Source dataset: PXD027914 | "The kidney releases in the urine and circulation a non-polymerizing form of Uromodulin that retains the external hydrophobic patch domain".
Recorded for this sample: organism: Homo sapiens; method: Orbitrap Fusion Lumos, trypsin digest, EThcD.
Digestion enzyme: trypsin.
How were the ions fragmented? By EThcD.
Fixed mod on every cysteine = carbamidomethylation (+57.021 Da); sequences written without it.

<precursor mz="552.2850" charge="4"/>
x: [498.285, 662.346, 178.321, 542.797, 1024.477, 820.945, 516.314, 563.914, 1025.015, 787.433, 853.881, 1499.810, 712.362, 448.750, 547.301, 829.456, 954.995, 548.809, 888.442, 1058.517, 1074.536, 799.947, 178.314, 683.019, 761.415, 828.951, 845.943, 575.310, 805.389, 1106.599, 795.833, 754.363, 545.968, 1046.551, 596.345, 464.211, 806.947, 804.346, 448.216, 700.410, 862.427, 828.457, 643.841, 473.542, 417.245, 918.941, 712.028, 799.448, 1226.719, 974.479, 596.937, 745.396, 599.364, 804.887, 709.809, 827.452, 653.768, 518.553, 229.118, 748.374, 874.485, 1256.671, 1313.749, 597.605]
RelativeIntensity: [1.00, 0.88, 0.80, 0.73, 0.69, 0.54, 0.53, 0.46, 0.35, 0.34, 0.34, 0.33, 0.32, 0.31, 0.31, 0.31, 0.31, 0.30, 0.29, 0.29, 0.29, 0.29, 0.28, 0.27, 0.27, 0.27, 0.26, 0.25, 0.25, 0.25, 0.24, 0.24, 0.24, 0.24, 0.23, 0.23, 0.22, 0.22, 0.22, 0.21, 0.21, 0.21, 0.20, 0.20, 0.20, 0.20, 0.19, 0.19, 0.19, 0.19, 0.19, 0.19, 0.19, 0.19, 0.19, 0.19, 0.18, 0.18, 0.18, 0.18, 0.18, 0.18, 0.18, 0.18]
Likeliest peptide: GSHAFFASVHSHPQTLDVLR
Confidence: 0.90
Elemental formula: C99H148N30O28; Explained intensity: 16%; Backbone bonds with an ion: 8 of 19; Observed mass: 2205.111 Da
Marked peaks: c19^2 1025.015, z17^2 954.995, c10 1058.517, z15^2 845.943, z10^2 575.310, c15^2 M+1 805.389, c14^2 754.363, z6 700.410, z11^2 643.841, c17^2 918.941, z5 599.364, c15^2 804.887